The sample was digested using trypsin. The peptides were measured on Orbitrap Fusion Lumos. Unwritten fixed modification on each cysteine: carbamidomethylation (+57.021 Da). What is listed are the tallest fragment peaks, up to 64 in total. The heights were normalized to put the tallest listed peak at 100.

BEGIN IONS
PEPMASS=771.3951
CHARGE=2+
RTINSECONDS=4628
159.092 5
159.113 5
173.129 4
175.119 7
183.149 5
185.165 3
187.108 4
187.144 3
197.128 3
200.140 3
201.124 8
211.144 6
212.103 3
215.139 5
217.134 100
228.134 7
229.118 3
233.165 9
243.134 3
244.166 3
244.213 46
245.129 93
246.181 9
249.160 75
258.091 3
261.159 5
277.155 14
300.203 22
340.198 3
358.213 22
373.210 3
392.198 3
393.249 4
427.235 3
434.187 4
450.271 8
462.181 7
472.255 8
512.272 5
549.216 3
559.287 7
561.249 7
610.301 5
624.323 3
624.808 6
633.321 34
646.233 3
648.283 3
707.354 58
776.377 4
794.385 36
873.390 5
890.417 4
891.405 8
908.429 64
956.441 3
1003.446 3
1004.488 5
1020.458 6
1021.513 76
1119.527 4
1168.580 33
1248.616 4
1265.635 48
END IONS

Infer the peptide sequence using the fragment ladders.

The neutral mass of the precursor (m/z 771.3951, 2+) is 1540.776 Da.

y ions read from the C-terminal end; the starting point is water plus a proton (19.018):
y2 246.181: +227.163 = a gap, perhaps K + V
y3 393.249: +147.068 = F
y4 450.271: +57.022 = G
y5 610.301: +160.030 = C(+57.02)
y6 707.354: +97.053 = P
y7 794.385: +87.031 = S
y8 908.429: +114.044 = N
y9 1021.513: +113.084 = L/I
y10 1168.580: +147.067 = F
y11 1265.635: +97.055 = P
Delta mass, final y ion to intact peptide (MH+): 276.15 = a gap, perhaps L/I + Y

The steps fix {276.15}PFLNSPCGF{227.163}, where a mass stands for residues that they leave open. L is written for L/I.

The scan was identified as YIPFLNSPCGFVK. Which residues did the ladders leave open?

The gap of 276.15 is YI, calculated 276.147.
The gap of 227.163 is VK, calculated 227.163.
Peptide mass: 1540.775 Da (calculated).

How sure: very high
Fragment assignments:
217.13 int. PF-28
245.13 int. PF
1021.51 y9
249.16 a2
908.43 y8
707.35 y6
1265.64 y11
794.39 y7
633.32 y11(2+)
1168.58 y10
358.21 int. IPF
277.16 b2
246.18 y2
233.17 int. FL-28
450.27 y4
472.26 int. PFLN
891.41 y8-17
462.18 int. PCGF
561.25 int. PCGFV
559.29 int. PFLNS
228.13 int. LN
211.14 int. IP
624.81 y11-17(2+)
1004.49 y9-17
610.30 y5
183.15 int. IP-28
261.16 int. FL
1248.62 y11-17
393.25 y3
776.38 y7-18
890.42 y8-18
200.14 int. LN-28
258.09 int. PC